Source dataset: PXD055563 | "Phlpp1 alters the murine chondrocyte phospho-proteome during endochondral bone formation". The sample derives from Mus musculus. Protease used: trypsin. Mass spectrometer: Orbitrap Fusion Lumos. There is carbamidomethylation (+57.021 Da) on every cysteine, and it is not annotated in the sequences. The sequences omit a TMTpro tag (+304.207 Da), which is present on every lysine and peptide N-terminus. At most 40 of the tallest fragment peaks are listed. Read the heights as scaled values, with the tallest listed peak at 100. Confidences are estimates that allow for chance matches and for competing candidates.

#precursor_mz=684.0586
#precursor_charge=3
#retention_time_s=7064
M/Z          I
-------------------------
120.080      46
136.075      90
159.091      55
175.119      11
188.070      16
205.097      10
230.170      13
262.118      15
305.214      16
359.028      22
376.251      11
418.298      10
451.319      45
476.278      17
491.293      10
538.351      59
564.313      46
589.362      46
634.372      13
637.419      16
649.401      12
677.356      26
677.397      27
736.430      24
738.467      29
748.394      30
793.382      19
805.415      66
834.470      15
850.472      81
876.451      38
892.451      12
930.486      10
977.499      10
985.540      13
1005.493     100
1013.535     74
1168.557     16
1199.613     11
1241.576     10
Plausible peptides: {"GNIFNYWITVSK": "99%"}
Formula: C85[13C]14H150N18[15N]4O24
Calculated monoisotopic mass: 2049.1544 Da
Precursor mass error: -0.2 ppm
Matched intensity: 54%
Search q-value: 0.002
Protein match: Transmembrane protein 126A (Tmem126a, Q9D8Y1)
Protein's organism: Mus musculus
Order not fixed by the main ion series: G1-N2
Peak assignments: y1 (451.32); y2 (538.35); y3 (637.42); y4 (738.47); b2 (476.28); b3 (589.36); b4 (736.43); b5 (850.47); b6 (1013.54); b7 (1199.61); a6 (985.54); internal-FN (262.12); imm F (120.08); imm Y (136.08); imm W (159.09); cleaved tag (305.21)